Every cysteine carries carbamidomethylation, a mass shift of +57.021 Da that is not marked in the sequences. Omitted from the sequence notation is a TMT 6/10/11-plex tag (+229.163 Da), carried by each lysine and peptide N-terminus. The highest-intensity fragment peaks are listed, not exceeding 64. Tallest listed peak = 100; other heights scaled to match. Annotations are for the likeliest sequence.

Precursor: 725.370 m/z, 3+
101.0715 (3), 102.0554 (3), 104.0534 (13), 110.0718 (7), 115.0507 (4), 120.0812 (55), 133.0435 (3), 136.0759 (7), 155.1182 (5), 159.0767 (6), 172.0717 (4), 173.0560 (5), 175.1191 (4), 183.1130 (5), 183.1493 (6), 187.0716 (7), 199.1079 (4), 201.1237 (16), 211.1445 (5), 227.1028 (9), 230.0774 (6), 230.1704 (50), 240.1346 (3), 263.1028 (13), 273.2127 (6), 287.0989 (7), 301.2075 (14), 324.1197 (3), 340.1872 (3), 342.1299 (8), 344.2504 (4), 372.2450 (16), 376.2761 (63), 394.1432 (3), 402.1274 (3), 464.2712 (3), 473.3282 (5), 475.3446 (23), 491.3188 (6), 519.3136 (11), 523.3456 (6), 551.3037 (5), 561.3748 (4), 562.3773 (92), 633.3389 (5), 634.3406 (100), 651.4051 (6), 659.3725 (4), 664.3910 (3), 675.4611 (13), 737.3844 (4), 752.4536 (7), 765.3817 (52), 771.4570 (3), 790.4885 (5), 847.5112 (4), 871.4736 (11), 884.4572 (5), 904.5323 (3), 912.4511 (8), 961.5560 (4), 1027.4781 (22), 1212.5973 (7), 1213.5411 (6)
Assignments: 104.0534 is imm M | 115.0507 is int. GG | 120.0812 is imm F | 159.0767 is int. DA-CO | 172.0717 is int. GGG | 173.0560 is int. DG | 183.1130 is int. IS-H2O | 187.0716 is int. DA | 201.1237 is int. IS | 230.0774 is int. DGG | 230.1704 is cleaved tag | 263.1028 is int. FD | 273.2127 is a1 | 287.0989 is int. DGGG | 301.2075 is b1 | 344.2504 is a2 | 372.2450 is b2 | 376.2761 is y1 | 394.1432 is int. FDM | 475.3446 is y2 | 491.3188 is a3 | 519.3136 is b3 | 562.3773 is y3 | 634.3406 is b4 | 675.4611 is y4 | 737.3844 is a5 | 765.3817 is b5 | 790.4885 is y5 | 847.5112 is y6 | 884.4572 is a6 | 904.5323 is y7 | 912.4511 is b6 | 961.5560 is y8 | 1027.4781 is b7 | 1213.5411 is b9
Best match: AAFDMFDADGGGDISVK (confidence 0.99)
Modified residues: only the fixed ones
Elemental formula: C90[13C]8H150N20[15N]2O31S
Calculated monoisotopic mass: 2173.0767 Da
Bonds covered: 15 of 16
Neutral mass: 2173.088 Da
Order not shown by the fragments: A8-D9

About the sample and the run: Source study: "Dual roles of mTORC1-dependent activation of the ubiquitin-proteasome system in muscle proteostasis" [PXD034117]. The sample was taken from Mus musculus. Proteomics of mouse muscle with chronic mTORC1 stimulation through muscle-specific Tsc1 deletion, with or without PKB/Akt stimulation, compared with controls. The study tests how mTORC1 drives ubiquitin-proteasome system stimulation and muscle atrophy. Experimental condition: material: skeletal muscle. The digestion used trypsin. MS used: Q Exactive HF.